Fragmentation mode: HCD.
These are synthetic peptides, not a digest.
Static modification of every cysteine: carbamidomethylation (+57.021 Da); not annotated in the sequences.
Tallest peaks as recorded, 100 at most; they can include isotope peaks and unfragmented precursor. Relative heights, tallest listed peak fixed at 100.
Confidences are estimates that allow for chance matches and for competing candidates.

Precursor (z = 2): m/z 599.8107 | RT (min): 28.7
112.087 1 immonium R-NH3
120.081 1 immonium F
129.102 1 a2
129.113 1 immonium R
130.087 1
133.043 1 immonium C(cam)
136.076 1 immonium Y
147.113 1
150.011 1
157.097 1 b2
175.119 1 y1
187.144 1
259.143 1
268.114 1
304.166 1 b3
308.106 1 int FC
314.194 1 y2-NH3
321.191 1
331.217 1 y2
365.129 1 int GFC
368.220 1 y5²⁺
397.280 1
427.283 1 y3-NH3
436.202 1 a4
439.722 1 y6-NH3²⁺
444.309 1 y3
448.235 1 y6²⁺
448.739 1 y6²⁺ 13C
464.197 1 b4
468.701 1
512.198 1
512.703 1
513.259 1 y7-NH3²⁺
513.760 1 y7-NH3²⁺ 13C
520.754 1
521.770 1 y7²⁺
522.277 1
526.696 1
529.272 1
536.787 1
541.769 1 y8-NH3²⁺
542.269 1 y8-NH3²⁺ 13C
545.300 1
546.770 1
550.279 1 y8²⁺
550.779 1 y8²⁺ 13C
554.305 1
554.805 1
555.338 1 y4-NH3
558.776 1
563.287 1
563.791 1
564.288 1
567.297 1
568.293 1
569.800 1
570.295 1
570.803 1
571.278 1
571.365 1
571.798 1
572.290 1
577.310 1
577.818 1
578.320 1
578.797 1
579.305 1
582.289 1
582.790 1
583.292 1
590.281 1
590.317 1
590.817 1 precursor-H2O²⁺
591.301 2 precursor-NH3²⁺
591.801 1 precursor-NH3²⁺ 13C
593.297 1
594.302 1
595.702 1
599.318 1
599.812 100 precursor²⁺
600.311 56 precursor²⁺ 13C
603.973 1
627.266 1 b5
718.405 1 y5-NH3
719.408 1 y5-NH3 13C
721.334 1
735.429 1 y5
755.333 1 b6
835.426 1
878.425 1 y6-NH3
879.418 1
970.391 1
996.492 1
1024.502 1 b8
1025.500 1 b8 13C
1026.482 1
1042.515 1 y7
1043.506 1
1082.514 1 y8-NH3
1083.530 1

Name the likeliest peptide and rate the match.
VGFCYQIRR
Reliability: confident, 99%
Could also be: n/a

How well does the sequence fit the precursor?
The m/z calculates to 599.8111, so the error is -0.7 ppm.